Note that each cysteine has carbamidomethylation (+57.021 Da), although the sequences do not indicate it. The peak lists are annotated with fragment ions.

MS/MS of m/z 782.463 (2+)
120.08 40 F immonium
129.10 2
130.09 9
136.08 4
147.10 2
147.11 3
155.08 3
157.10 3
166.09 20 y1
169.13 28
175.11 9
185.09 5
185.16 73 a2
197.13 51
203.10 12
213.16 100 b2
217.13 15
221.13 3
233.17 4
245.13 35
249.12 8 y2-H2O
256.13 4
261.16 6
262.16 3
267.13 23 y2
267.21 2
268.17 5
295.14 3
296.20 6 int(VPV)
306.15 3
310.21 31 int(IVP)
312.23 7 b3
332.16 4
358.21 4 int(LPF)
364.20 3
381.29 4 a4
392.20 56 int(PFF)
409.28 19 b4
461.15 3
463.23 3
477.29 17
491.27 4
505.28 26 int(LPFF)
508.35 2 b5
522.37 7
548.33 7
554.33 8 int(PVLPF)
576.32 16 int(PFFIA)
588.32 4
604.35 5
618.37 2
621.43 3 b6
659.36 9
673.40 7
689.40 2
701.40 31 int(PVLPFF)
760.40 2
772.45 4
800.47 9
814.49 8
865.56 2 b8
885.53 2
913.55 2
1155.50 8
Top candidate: VIVPVLPFFIATTF
Confidence: 0.99
Monoisotopic mass: 1562.9112 Da | Cleavages seen: 8 of 13 | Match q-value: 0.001 | Protein match: Dicarboxylate/amino acid:cation symporter (HMPREF9195_02032, A0AA87NQA9) | Location: 171-184 | Order taken from the database: V1-I2, P7-F8, F9-T12

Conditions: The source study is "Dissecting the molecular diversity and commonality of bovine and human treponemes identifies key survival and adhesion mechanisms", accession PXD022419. The sample: material: cell pellet. enzyme=trypsin. The instrument in this experiment was Q Exactive.